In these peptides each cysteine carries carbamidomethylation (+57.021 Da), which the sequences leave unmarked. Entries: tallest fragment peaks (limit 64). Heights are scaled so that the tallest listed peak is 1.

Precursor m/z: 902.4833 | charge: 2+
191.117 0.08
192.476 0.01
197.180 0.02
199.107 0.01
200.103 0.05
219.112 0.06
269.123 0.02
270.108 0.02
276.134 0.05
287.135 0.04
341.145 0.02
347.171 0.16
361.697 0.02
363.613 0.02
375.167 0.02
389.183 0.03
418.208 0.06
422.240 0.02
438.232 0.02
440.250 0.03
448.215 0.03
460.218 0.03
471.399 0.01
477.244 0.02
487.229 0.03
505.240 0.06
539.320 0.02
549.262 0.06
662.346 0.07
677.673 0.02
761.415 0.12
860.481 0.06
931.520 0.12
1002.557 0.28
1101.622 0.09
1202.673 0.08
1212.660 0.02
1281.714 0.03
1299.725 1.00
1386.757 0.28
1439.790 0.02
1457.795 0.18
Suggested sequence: AFQASPTVAAVVLTGSER
Chance of being right: 99%
Modified residues: none
Chemical formula: C79H130N22O26
Intensity explained: 91%
Bond coverage: 13 of 17
Source protein: Probable enoyl-CoA hydratase, mitochondrial (CTHT_0070770, G0SFG9)
Protein positions: 75-92
Species: Chaetomium thermophilum
Observed mass: 1802.952 Da
Residues whose order the peaks leave open: A1-F2, G15-R18
Matched peaks:
448.215	y4
549.262	y5
662.346	y6
761.415	y7
860.481	y8
931.520	y9
1002.557	y10
1101.622	y11
1202.673	y12
1299.725	y13
1386.757	y14
1457.795	y15
219.112	b2
347.171	b3
418.208	b4
505.240	b5
287.135	y2-NH3
1281.714	y13-H2O
1439.790	y15-H2O
487.229	b5-H2O
191.117	a2
477.244	a5
199.107	internal-PT
200.103	internal-QA
276.134	internal-FQ
440.250	internal-PTVAA
539.320	internal-PTVAAV

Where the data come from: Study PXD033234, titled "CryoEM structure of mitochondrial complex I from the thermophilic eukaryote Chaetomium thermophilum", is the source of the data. Organism: Thermochaetoides thermophila. Sample conditions: material: purified mitochondrial complex I. The proteins were cleaved with trypsin. Measured on Orbitrap Fusion Lumos (HCD).